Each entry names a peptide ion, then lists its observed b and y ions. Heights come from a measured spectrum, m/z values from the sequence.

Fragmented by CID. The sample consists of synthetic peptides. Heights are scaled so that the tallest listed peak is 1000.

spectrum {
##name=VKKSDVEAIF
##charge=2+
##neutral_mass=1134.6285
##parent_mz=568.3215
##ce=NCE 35
|m/z|Relative intensity|annotation|
|-----|-----|-----|
|166.086|20|y1|
|228.171|30|b2|
|279.170|50|y2|
|329.200|10|b6^2|
|356.266|20|b3|
|393.721|20|b7^2|
|429.240|140|b8^2|
|443.298|20|b4|
|454.740|10|y8^2|
|479.250|20|y4|
|485.782|1000|b9^2|
|518.787|20|y9^2|
|558.325|110|b5|
|657.393|100|b6|
|786.436|110|b7|
|857.473|160|b8|
|908.472|60|y8|
|970.557|100|b9|
}

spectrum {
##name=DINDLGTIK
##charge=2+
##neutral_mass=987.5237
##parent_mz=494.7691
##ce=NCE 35
|m/z|Relative intensity|annotation|
|-----|-----|-----|
|147.113|10|y1|
|229.118|220|b2|
|260.197|30|y2|
|343.161|50|b3|
|361.245|40|y3|
|380.714|30|y7^2|
|418.266|140|y4|
|437.256|50|y8^2|
|458.188|70|b4|
|531.350|60|y5|
|571.272|60|b5|
|628.294|40|b6|
|646.377|100|y6|
|729.341|20|b7|
|760.420|1000|y7|
|842.425|20|b8|
}

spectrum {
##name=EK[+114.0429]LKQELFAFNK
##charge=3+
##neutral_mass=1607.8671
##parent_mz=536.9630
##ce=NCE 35
|m/z|Relative intensity|annotation|
|-----|-----|-----|
|240.134|10|y4^2|
|243.140|20|b3^2|
|261.156|50|y2|
|313.668|100|y5^2|
|370.211|70|y6^2|
|371.216|30|b5^2|
|372.188|40|b2|
|408.224|180|y3|
|434.732|10|y7^2|
|435.738|30|b6^2|
|479.261|430|y4|
|485.272|40|b3|
|492.280|310|b7^2|
|498.761|300|y8^2|
|562.809|140|y9^2|
|565.814|70|b8^2|
|601.332|50|b9^2|
|613.367|30|b4|
|619.351|170|y10^2|
|626.330|1000|y5|
|674.867|80|b10^2|
|731.888|20|b11^2|
|739.414|480|y6|
|740.420|130|y11^2|
|741.425|40|b5|
|868.456|70|y7|
|870.468|30|b6|
|983.552|10|b7|
|996.515|10|y8|
}

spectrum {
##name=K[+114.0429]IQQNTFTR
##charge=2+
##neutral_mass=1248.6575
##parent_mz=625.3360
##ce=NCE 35
|m/z|Relative intensity|annotation|
|-----|-----|-----|
|175.119|10|y1|
|262.645|30|y4^2|
|276.167|90|y2|
|306.677|10|b4^2|
|356.229|240|b2|
|414.222|20|b6^2|
|423.235|180|y3|
|447.725|30|y7^2|
|484.288|250|b3|
|487.756|30|b7^2|
|504.267|30|y8^2|
|524.283|170|y4|
|538.280|60|b8^2|
|612.346|250|b4|
|638.326|220|y5|
|726.389|90|b5|
|766.384|400|y6|
|827.437|50|b6|
|894.443|1000|y7|
|974.505|70|b7|
|1007.527|60|y8|
|1075.553|70|b8|
}

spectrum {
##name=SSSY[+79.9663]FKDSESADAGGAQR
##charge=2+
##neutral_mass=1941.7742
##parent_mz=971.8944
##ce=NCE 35
|m/z|Relative intensity|annotation|
|-----|-----|-----|
|303.178|20|y2|
|374.215|30|y3|
|431.236|50|y4|
|481.220|10|y10^2|
|488.258|250|y5|
|505.133|50|b4|
|524.736|10|y11^2|
|556.203|30|b9^2|
|559.295|1000|y6|
|582.250|30|y12^2|
|599.719|80|b10^2|
|635.237|70|b11^2|
|646.297|380|y13^2|
|652.201|120|b5|
|674.322|310|y7|
|692.751|40|b12^2|
|719.831|100|y14^2|
|728.269|30|b13^2|
|745.359|200|y8|
|756.780|20|b14^2|
|780.296|130|b6|
|820.809|30|b16^2|
|832.391|670|y9|
|841.346|110|y15^2|
|884.862|240|y16^2|
|895.323|360|b7|
|928.378|120|y17^2|
|961.433|120|y10|
|1048.465|730|y11|
|1111.398|140|b9|
|1163.492|780|y12|
|1198.430|90|b10|
|1269.467|90|b11|
|1291.587|330|y13|
|1384.494|680|b12|
|1438.656|230|y14|
|1455.531|80|b13|
|1512.553|50|b14|
|1569.574|20|b15|
|1640.611|30|b16|
|1768.717|60|y16|
}

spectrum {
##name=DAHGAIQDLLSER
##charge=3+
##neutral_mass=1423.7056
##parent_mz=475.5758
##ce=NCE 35
|m/z|Relative intensity|annotation|
|-----|-----|-----|
|175.119|20|y1|
|252.642|40|y4^2|
|283.140|20|b6^2|
|304.162|90|y2|
|309.184|50|y5^2|
|324.130|50|b3|
|347.169|200|b7^2|
|366.698|30|y6^2|
|381.152|20|b4|
|391.194|710|y3|
|404.683|190|b8^2|
|430.727|110|y7^2|
|452.189|230|b5|
|461.225|1000|b9^2|
|487.269|40|y8^2|
|504.278|870|y4|
|517.767|570|b10^2|
|551.299|30|y10^2|
|561.283|150|b11^2|
|565.273|60|b6|
|617.362|70|y5|
|619.828|40|y11^2|
|625.804|30|b12^2|
|655.347|40|y12^2|
|693.331|60|b7|
|732.389|160|y6|
|808.358|150|b8|
|921.442|80|b9|
}